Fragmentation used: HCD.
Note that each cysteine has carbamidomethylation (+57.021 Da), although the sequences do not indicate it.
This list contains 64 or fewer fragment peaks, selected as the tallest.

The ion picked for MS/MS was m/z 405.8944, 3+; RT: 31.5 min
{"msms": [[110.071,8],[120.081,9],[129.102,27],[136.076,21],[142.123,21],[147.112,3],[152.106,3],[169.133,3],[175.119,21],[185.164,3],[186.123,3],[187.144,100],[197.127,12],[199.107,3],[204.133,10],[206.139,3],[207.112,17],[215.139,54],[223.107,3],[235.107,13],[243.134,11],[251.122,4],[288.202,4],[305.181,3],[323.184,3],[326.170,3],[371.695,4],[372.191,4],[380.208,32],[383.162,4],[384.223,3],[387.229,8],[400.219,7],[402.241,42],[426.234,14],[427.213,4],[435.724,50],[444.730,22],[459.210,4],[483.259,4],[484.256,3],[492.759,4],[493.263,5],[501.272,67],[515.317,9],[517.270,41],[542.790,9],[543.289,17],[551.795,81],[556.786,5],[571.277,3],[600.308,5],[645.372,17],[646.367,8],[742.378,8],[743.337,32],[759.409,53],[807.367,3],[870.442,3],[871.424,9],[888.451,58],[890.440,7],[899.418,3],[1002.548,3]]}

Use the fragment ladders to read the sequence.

The precursor at m/z 405.8944 with charge 3+ has a neutral mass of 1214.661 Da.

y-ion ladder, read starting at the C-terminus, from H2O plus a proton (19.018):
y1 175.119: +156.101 = R
y2 288.202: +113.083 = L/I
y3 402.241: +114.039 = N
y4 517.270: +115.029 = D
y5 645.372: +128.102 = K
y6 759.409: +114.037 = N
y7 888.451: +129.042 = E
The gap from the last y ion to the whole peptide (MH+) is 327.22, which corresponds to a gap (residues unknown)

Combined: {327.22}ENKDNLR. These steps give only the mass of each gap. Any L could be I.

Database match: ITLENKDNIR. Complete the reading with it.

ITL accounts for the 327.22 gap (calc. 327.216).
Peptide mass: 1214.662 Da (calculated).

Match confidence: near certain, 99%
Ions assigned: y1 +R 175.119, y2 +I 288.202, y3 +N 402.241, y4 +D 517.270, y5 +K 645.372, y5^2 323.184, y6 +N 759.409, y6^2 380.208, y7 +E 888.451, y7^2 444.730, y8^2 +L 501.272, y9^2 +T 551.795, b2 +IT 215.139, y6-NH3 742.378, y6-NH3^2 371.695, y7-H2O 870.442, y7-NH3 871.424, y7-H2O^2 435.724, y8-NH3^2 492.759, y9-H2O^2 542.790, b2-H2O 197.127, a2 187.144, p-NH3^3 400.219, int LE 243.134